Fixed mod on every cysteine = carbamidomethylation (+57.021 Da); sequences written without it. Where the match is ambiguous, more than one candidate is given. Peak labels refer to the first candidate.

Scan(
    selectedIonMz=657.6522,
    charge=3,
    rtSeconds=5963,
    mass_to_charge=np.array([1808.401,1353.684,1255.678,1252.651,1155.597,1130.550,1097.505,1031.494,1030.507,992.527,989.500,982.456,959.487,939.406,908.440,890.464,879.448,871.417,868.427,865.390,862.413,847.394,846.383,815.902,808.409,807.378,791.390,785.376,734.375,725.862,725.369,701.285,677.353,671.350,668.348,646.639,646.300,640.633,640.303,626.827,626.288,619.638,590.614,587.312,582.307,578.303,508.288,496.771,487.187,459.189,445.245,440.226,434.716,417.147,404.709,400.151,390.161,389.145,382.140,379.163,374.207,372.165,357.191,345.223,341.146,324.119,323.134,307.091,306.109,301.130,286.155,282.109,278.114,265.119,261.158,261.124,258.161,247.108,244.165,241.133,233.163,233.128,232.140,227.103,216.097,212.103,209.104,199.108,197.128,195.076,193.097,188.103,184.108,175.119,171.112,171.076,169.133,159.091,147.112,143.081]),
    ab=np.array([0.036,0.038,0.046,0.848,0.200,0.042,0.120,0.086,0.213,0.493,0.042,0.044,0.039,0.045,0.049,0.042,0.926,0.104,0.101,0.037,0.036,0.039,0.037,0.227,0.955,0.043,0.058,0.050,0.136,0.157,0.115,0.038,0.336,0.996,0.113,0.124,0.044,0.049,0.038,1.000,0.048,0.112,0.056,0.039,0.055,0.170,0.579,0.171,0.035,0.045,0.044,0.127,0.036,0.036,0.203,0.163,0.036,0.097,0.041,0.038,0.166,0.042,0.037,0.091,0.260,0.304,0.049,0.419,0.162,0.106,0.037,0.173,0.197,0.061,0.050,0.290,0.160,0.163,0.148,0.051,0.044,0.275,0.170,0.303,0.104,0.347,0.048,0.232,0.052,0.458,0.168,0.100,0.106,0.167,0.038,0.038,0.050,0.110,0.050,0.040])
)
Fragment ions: y1 = 175.12, y2 = 232.14, y3 = 345.22, y4 = 508.29, y5 = 671.35, y6 = 808.41, y6++ = 404.71, y7 = 879.45, y7++ = 440.23, y8 = 992.53, y8++ = 496.77, y9 = 1155.60, y9++ = 578.30, y10 = 1252.65, y10++ = 626.83, y11 = 1353.68, y11++ = 677.35, y12++ = 734.38, y13++ = 815.90, y15+++ = 619.64, b2 = 212.10, b3 = 341.15, y6-NH3 = 791.39, y7-NH3 = 862.41, y11-H2O++ = 668.35, y12-H2O++ = 725.37, y12-NH3++ = 725.86, y14-H2O++ = 871.42, b2-NH3 = 195.08, b3-H2O = 323.13, b3-NH3 = 324.12, b4-NH3 = 487.19, b6-H2O = 701.29, a2 = 184.11, internal-IG = 171.11, internal-NT-CO = 188.10, internal-TP = 199.11, internal-AH = 209.10, internal-NT = 216.10, internal-PE = 227.10, internal-PY-CO = 233.13, internal-PY = 261.12, internal-YN = 278.11, internal-HY = 301.13, internal-AHY = 372.17, internal-PYL = 374.21, internal-YNT = 379.16, internal-PYLA = 445.25, internal-PYLAH = 582.31
Sequence: NPEYNTPYLAHYYIGR, probability 99%
Modified residues: none
Molecular formula: C92H127N23O26
Theoretical neutral mass: 1969.9323 Da
Precursor mass error: +1.3 ppm
Bonds covered: 15 of 15
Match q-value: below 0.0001
Taxon: Bdellovibrio bacteriovorus
Order taken from the database: none

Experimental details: The study tests whether the histone-fold protein Bd0055 is an abundant chromatin component in the predatory bacterium Bdellovibrio bacteriovorus. Label-free proteomics was done on whole cell extracts of attack-phase cells and on sucrose-gradient fractions (soluble top fraction versus nucleoid fraction) to measure protein abundance and nucleoid enrichment. This deposit holds whole cell extract runs and top-fraction runs, each in duplicate. Sample conditions: organism: Bdellovibrio bacteriovorus; material: cells; extract: whole cell extract; method: Q Exactive, HCD, 120 min gradient. The proteins were cleaved with trypsin. Fragmentation type: HCD.